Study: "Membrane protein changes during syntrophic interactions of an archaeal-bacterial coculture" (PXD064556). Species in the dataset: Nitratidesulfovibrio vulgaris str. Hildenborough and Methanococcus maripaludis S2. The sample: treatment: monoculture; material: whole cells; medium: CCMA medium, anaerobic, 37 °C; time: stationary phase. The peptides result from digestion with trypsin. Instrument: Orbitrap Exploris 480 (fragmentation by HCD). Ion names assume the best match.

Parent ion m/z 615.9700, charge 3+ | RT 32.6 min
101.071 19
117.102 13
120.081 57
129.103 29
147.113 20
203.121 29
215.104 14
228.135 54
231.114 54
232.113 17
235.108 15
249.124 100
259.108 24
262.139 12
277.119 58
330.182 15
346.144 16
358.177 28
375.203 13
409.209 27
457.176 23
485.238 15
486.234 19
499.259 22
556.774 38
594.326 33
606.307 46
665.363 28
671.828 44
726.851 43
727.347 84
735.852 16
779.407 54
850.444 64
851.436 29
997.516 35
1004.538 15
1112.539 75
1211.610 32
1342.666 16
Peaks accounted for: 147.113 (y1); 262.139 (y2); 409.209 (y3); 594.326 (y5); 665.363 (y6); 779.407 (y7); 850.444 (y8); 997.516 (y9); 499.259 (y9^2+); 1112.539 (y10); 556.774 (y10^2+); 1211.610 (y11); 606.307 (y11^2+); 671.828 (y12^2+); 735.852 (y13^2+); 277.119 (b2); 129.103 (y1-H2O); 726.851 (y13-H2O^2+); 727.347 (y13-NH3^2+); 259.108 (b2-H2O); 358.177 (b3-H2O); 486.234 (b4-H2O); 249.124 (a2); 215.104 (int(VD)); 228.135 (int(VQ)); 346.144 (int(MVD)); 375.203 (int(FVQ)); 101.071 (imm Q); 120.081 (imm F)
Best hit: EFVQMVDFANAGKFDK
Confidence: very strong
PTMs: none
Formula: C84H124N20O25S
Share of listed intensity explained: 82%
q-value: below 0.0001
From protein: 4-hydroxy-tetrahydrodipicolinate synthase (dapA, Q6LZP8)
Protein positions: 210-225
Stretches of unproven order: E1-F2, G12-K13